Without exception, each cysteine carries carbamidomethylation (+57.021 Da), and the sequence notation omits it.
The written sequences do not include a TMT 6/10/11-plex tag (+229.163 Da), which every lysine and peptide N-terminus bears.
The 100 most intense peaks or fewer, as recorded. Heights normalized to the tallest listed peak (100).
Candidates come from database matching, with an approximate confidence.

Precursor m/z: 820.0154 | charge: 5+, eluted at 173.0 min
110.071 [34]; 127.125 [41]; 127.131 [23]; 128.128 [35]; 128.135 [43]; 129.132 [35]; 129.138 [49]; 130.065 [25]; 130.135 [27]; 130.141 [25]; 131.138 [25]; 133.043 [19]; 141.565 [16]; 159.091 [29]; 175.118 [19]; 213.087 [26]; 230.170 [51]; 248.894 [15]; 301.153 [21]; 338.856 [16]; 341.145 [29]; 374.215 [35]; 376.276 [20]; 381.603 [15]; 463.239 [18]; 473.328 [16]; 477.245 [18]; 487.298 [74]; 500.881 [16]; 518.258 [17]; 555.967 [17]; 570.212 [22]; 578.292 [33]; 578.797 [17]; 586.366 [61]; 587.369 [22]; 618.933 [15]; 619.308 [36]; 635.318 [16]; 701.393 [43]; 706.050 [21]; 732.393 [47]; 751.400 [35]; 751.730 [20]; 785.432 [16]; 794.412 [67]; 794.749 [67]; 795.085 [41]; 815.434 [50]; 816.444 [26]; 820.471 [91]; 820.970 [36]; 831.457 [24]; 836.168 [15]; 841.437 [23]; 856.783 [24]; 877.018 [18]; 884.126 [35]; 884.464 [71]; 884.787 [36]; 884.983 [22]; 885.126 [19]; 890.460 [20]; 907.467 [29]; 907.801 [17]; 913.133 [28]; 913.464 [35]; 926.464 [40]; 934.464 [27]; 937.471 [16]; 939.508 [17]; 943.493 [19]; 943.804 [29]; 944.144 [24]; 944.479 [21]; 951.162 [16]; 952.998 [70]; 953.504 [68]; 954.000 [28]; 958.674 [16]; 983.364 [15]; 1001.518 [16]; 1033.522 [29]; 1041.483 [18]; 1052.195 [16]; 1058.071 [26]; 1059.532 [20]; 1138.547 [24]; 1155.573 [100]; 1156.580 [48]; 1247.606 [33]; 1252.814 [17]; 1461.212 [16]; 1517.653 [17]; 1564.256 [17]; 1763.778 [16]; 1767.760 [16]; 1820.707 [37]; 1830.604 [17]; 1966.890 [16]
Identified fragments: 175.118 (y1), 374.215 (y3), 487.298 (y4), 586.366 (y5), 701.393 (y6), 815.434 (y7), 943.493 (y8), 1155.573 (y10), 578.292 (y10++), 518.258 (b2), 619.308 (b3), 732.393 (b4), 831.457 (b5), 1033.522 (b7), 1247.606 (b9), 884.464 (b11++), 952.998 (b12++), 1001.518 (b13++), 1058.071 (b14++), 751.400 (b15+++), 794.412 (b16+++), 926.464 (y8-NH3), 463.239 (y8-H2O++), 1041.483 (y9-NH3), 1138.547 (y10-NH3), 213.087 (PD internal), 341.145 (PDQ internal), 477.245 (PLHE internal), 570.212 (PDQND internal), 110.071 (immonium H), 133.043 (immonium C(cam)), 159.091 (immonium W), 230.170 (intact tag), 127.125 (reporter ion), 127.131 (reporter ion), 128.128 (reporter ion), 128.135 (reporter ion), 129.132 (reporter ion), 129.138 (reporter ion), 130.135 (reporter ion), 130.141 (reporter ion), 131.138 (reporter ion), 578.797 (y10++ 13C), 587.369 (y5 13C), 751.730 (b15+++ 13C), 794.749 (b16+++ 13C), 795.085 (b16+++ 13C2), 816.444 (y7 13C), 953.504 (b12++ 13C), 954.000 (b12++ 13C2), 1156.580 (y10 13C)
First choice: CQTLVSDVDYKHPLHEWTCLPDQNDVIQAR
Chance of being right: 0.99
Mods: only the fixed ones | Elemental formula: C173[13C]8H281N47[15N]2O55S2 | Error: +1.4 ppm | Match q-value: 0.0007 | From protein: Nebulin (Neb, A0A571BF58) | Precursor neutral mass: 4095.041 Da | Residues whose order the peaks leave open: C1-Q2, S6-D7, V8-D9, Y10-K11, W17-L20, P21-D22, Q28-A29

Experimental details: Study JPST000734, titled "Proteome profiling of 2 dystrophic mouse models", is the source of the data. Biological source: Mus musculus. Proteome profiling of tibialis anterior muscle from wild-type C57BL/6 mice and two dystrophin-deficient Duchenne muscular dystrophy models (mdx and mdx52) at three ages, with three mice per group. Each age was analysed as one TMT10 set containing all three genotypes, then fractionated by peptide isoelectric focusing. Sample details: strain: C57BL/6 background; material: tibialis anterior muscle; health: mixed: healthy and Duchenne muscular dystrophy models; time: 16 weeks of age; multiplexed genotypes: wild type, mdx, mdx52 (3 mice each). Digestion: trypsin. Instrument used: Q Exactive. Fragmentation used: HCD.